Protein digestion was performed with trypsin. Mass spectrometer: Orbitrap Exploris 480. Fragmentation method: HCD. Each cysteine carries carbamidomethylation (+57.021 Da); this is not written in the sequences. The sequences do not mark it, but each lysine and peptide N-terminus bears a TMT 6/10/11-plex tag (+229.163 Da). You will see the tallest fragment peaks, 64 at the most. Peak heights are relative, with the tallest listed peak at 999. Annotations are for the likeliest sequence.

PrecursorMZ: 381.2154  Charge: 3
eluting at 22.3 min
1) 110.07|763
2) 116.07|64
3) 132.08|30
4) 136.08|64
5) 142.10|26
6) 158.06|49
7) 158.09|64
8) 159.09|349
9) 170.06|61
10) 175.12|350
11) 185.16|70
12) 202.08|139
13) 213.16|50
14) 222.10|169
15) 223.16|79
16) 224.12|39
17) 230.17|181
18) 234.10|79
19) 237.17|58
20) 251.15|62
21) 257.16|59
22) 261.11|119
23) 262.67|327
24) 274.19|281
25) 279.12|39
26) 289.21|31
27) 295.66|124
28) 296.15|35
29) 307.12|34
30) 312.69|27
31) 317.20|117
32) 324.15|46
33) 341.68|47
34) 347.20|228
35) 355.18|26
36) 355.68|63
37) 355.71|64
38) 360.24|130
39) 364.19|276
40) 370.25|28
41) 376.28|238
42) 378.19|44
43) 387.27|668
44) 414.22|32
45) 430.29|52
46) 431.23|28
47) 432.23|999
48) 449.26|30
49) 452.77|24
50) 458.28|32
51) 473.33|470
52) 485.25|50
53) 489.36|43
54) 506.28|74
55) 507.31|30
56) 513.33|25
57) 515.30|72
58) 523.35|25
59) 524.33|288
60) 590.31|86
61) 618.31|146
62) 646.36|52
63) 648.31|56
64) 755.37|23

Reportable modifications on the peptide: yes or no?
No, there is none to report.

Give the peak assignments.
175.12: y(1), 274.19: y(2), 387.27: y(3), 524.33: y(4), 262.67: y(4)++, 355.71: y(5)++, 317.20: b(1), 432.23: b(2), 618.31: b(3), 755.37: b(4), 378.19: b(4)++, 158.09: y(1)-NH3, 257.16: y(2)-NH3, 370.25: y(3)-NH3, 347.20: y(5)-NH3++, 414.22: b(2)-H2O, 289.21: a(1), 590.31: a(3), 185.16: IV-CO internal, 213.16: IV internal, 223.16: HI-CO internal, 251.15: HI internal, 324.15: WH internal, 110.07: immonium H, 159.09: immonium W, 230.17: intact tag

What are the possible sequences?
SDWHIVR (secure, 99%)

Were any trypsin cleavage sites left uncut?
Missed cleavages: none.

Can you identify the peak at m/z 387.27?
The annotation at m/z 387.27 is y(3), which stands for the last 3 residues (IVR), charge 1+.